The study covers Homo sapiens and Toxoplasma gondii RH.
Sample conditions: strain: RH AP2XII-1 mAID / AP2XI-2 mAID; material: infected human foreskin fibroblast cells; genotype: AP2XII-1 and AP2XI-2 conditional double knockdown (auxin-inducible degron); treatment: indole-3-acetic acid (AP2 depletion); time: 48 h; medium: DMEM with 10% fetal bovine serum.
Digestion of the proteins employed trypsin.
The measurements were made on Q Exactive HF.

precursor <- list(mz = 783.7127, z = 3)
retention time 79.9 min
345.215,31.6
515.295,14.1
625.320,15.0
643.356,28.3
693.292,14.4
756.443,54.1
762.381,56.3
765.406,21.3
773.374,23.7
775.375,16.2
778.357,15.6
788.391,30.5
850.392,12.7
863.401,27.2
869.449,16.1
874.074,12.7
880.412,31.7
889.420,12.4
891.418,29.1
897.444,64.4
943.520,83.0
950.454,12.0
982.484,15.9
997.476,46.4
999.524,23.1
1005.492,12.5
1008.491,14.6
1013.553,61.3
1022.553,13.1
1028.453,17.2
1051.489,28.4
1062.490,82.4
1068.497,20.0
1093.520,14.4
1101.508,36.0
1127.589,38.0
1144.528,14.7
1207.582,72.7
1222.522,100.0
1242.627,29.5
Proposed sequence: LNSANNSLTIVC[Carbamidomethyl]GNEGTMQPTK - 60%
Fragment annotation: 345.215 [y3], 762.381 [y7], 891.418 [y8], 897.444 [b9-H2O], 1062.490 [y10], 1127.589 [b11], 1222.522 [y11]